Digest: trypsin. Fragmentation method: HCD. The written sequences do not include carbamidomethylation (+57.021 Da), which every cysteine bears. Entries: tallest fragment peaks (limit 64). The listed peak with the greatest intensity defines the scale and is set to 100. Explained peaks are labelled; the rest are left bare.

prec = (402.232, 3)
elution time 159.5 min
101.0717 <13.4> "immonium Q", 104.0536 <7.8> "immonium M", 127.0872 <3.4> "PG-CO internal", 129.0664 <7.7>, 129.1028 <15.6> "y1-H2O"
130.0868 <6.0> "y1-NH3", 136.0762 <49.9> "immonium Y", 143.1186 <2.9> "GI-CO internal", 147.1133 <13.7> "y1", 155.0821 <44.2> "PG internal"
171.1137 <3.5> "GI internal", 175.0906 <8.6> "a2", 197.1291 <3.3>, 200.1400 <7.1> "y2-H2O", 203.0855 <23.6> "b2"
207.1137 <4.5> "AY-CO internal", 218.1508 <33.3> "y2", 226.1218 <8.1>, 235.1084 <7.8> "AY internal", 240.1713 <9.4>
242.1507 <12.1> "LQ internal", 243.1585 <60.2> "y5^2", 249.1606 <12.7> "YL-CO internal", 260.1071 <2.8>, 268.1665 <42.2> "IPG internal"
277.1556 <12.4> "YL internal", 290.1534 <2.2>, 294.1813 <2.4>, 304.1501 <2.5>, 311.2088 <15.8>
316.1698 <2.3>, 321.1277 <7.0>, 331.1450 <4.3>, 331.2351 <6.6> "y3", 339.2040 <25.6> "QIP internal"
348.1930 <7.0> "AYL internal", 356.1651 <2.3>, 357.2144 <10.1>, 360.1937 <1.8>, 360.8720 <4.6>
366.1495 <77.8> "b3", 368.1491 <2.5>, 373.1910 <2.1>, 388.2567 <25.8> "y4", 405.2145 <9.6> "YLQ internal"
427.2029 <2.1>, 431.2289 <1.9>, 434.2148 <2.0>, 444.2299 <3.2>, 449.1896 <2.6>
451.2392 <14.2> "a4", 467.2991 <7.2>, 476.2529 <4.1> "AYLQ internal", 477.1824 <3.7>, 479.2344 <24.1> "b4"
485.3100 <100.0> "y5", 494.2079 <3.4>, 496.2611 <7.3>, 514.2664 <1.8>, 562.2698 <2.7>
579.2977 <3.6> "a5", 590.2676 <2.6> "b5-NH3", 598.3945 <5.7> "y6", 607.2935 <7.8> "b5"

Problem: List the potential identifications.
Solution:
* MAYLQIPGIAK (99%)

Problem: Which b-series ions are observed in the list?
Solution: b2, b3, b4 and b5.

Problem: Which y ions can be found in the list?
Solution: y1, y2, y3, y4, y5 and y6.

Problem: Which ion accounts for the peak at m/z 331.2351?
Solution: What appears at m/z 331.2351 is y3, namely the last 3 residues (IAK), charge 1+.